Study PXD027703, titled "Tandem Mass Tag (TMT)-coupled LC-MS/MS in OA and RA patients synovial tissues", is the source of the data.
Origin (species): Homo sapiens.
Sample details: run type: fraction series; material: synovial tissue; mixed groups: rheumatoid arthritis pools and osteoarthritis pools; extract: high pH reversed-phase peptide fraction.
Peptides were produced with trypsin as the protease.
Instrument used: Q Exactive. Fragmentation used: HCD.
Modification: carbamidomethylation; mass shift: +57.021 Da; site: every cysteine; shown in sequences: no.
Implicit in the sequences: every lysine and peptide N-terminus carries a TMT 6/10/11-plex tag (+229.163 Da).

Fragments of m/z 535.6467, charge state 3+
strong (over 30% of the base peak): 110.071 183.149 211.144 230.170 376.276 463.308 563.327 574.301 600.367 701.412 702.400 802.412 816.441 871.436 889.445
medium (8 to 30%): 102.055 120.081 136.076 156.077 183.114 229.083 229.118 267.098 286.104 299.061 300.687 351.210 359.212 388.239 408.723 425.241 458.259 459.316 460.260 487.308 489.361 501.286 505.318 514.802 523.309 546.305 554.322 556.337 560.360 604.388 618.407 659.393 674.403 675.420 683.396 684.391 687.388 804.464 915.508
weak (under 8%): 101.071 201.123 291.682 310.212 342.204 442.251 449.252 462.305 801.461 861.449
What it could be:
1. ASVSQVEADLK (99%)
Modifications: only the fixed ones | Formula: C64[13C]8H123N15[15N]2O23 | Calculated monoisotopic mass: 1603.9187 Da | Precursor mass error: -0.3 ppm | Share of listed intensity explained: 23% | Backbone bonds with an ion: 8 of 10 | Protein match: Cytoskeleton-associated protein 4 (CKAP4, Q07065) | Neutral mass: 1603.918 Da
Assigned peaks: imm Q at 101.071, imm E at 102.055, cleaved tag at 230.170, y1 at 376.276, b2 at 388.239, a3 at 459.316, b3 at 487.308, y2 at 489.361, b4-H2O at 556.337, y3 at 604.388, a5 at 674.403, y4 at 675.420, b5-H2O at 684.391, b5 at 702.400, b6 at 801.461, y5 at 804.464